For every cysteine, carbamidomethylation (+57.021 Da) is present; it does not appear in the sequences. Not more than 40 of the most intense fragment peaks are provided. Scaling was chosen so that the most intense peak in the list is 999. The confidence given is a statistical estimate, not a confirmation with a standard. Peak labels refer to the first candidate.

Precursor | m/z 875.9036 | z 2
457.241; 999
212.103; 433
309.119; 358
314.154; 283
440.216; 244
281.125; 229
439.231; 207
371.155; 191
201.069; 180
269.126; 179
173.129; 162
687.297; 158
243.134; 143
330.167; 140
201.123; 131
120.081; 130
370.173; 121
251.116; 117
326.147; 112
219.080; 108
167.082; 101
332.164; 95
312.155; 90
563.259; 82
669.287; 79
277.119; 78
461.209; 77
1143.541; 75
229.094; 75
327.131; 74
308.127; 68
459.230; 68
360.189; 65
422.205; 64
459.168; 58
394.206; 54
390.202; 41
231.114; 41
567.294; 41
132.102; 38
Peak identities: y1 +L 132.10, y4 +NGG 360.19, y5 +P 457.24, y12 1143.54, b2 +MS 219.08, b3 +L 332.16, b4 +E 461.21, y5-NH3 440.22, b2-H2O 201.07, b3-H2O 314.15, int(NGG) 229.09, int(PNG) 269.13, int(SLE-H2O) 312.16, int(PNGG) 326.15, int(SLE) 330.17, int(PTGD) 371.16, int(LEF) 390.20, imm(F) 120.08
Sequence: MSLEFPTGDSTQPNGGL, probable
Mods: none | Chemical formula: C74H115N19O28S | Precursor mass error: +2.7 ppm | Intensity explained: 52% | Protein's organism: Homo sapiens

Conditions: The biological source of the sample is Homo sapiens. Fragmentation = HCD.